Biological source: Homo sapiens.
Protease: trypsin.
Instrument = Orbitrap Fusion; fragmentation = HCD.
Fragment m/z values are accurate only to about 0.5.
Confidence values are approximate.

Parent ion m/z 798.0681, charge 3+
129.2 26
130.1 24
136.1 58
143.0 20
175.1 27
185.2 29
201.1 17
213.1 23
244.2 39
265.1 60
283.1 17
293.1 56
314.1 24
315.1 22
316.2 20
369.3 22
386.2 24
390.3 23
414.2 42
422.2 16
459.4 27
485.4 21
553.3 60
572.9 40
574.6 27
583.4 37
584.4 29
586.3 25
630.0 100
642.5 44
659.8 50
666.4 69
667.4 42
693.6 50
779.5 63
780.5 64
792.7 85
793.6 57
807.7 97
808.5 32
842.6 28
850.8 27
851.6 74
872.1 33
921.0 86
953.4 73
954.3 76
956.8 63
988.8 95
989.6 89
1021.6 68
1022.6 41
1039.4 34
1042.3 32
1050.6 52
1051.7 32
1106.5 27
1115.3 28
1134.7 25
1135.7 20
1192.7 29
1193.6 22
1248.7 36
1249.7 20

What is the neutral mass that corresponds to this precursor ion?
In daltons, 2391.182, from (m/z − 1.00728) × 3.

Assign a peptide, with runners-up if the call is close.
  YEETQKEVHNLNQLLYSQR 99%

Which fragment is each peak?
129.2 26 ?
130.1 24 ?
136.1 58 Y immonium
143.0 20 ?
175.1 27 y1
185.2 29 ?
201.1 17 ?
213.1 23 ?
244.2 39 ?
265.1 60 a2
283.1 17 ?
293.1 56 b2
314.1 24 ?
315.1 22 ?
316.2 20 ?
369.3 22 ?
386.2 24 ?
390.3 23 ?
414.2 42 ?
422.2 16 b3
459.4 27 ?
485.4 21 ?
553.3 60 y4
572.9 40 b9++
574.6 27 ?
583.4 37 ?
584.4 29 ?
586.3 25 ?
630.0 100 b10++
642.5 44 ?
659.8 50 ?
666.4 69 y5
667.4 42 ?
693.6 50 y11++
779.5 63 y6
780.5 64 ?
792.7 85 ?
793.6 57 ?
807.7 97 y13++ or b13++
808.5 32 ?
842.6 28 ?
850.8 27 ?
851.6 74 ?
872.1 33 ?
921.0 86 ?
953.4 73 ?
954.3 76 ?
956.8 63 ?
988.8 95 ?
989.6 89 ?
1021.6 68 y8
1022.6 41 y8 M+1
1039.4 34 ?
1042.3 32 ?
1050.6 52 y17++
1051.7 32 ?
1106.5 27 ?
1115.3 28 y18++
1134.7 25 y9
1135.7 20 y9 M+1
1192.7 29 ?
1193.6 22 ?
1248.7 36 y10
1249.7 20 y10 M+1

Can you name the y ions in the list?
y1, y4, y5, y6, y8, y9, y10, y11, y17 and y18.

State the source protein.
Centrosomal protein of 55 kDa (CEP55, Q53EZ4), residues 269 to 287.

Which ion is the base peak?
The ion observed at m/z 630.0 is b10++. It represents the first 10 residues (YEETQKEVHN), charge 2+.